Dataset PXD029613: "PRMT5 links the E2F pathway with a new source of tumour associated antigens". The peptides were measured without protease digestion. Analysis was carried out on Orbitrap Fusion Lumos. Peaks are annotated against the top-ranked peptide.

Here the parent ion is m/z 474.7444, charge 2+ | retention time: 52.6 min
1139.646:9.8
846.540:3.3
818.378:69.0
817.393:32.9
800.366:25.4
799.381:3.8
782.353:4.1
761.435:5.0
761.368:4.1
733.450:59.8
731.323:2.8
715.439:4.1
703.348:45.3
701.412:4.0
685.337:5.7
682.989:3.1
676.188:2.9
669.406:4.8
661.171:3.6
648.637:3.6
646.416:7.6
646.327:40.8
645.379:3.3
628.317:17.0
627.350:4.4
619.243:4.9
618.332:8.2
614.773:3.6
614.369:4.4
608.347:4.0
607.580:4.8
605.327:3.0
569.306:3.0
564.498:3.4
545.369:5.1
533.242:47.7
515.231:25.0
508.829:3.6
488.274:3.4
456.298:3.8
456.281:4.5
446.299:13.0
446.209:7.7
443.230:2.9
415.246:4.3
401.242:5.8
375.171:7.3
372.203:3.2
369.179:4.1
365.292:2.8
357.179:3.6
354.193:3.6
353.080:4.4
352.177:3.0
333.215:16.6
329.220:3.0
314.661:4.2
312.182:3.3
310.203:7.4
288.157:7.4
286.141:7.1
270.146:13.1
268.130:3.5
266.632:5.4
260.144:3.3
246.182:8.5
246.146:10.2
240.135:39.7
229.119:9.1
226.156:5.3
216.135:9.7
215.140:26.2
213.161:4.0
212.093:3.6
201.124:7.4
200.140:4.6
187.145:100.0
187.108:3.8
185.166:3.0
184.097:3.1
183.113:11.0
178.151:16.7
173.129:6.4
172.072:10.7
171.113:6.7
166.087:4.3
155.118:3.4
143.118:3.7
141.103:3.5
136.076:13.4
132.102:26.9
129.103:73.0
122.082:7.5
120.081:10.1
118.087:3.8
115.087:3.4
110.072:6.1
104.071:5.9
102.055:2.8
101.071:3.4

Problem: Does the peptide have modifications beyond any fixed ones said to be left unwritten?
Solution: No modification to report.

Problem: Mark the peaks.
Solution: y1 +L 132.102, y2 +N 246.146, b2 +KM 260.144, b3 +D 375.171, b4 +A 446.209, b5 +S 533.242, b6 +L 646.327, b7 +G 703.348, b7(2+) 352.177, b8 +N 817.393, y2-17 229.119, y3-17 286.141, b5-18 515.231, b6-18 628.317, b6-18(2+) 314.661, b7-18 685.337, b8-18 799.381, b8-17 800.366, a6 618.332

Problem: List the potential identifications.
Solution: KMDASLGNL (prob. 99%)

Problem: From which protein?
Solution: Protein FAM3C (FAM3C, Q92520), residues 30 to 38.

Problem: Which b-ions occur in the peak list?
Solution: b2, b3, b4, b5, b6, b7 and b8.

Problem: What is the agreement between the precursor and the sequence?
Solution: Against the calculated m/z of 474.7446, the error is -0.4 ppm.